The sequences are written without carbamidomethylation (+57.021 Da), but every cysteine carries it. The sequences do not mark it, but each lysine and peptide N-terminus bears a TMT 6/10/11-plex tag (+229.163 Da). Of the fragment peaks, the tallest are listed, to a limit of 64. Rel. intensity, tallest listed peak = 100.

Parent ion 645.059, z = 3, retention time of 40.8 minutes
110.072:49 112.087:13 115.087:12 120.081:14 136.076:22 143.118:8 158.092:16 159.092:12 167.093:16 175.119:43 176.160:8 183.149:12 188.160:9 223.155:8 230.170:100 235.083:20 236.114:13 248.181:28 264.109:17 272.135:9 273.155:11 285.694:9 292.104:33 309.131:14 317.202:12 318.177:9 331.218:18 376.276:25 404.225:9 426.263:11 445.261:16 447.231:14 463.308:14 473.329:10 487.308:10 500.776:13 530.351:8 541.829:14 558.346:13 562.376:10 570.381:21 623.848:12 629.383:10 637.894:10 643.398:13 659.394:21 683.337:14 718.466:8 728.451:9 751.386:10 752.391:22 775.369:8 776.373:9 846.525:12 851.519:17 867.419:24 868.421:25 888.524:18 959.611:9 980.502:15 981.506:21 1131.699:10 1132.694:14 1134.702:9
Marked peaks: y1 +K (376.276), y2 +P (473.329), y3 +P (570.381), y3^2 (285.694), y6 +PPS (851.519), y6^2 (426.263), y10^2 (637.894), b1 +S (317.202), b2 +Q (445.261), b3 +L (558.346), b4 +T (659.394), b8^2 (541.829), y10-NH3^2 (629.383), a3 (530.351), immonium R-NH3 (112.087), cleaved tag (230.170)
Top hit: SQLTPGIRPPSPPK (99%)
Molecular formula: C82[13C]8H151N21[15N]2O23
Monoisotopic mass: 1932.1562 Da
From protein: Uncharacterized protein (Synpcc7942_2281, Q31KV8)
Protein positions: 145-158
Another precursor seems to contribute: TIGAGVVSK, 2+, precursor 645.41. Ions: y2 (463.308), y3 (562.376), y5 (718.466), b6 (728.451), y7 (846.525), y8 (959.611)

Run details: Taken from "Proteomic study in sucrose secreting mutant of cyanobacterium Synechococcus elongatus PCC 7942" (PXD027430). Taxonomy: Synechococcus elongatus PCC 7942 = FACHB-805. Recorded for this sample: strain: PCC 7942. Peptides were produced with trypsin as the protease. Run on Q Exactive HF.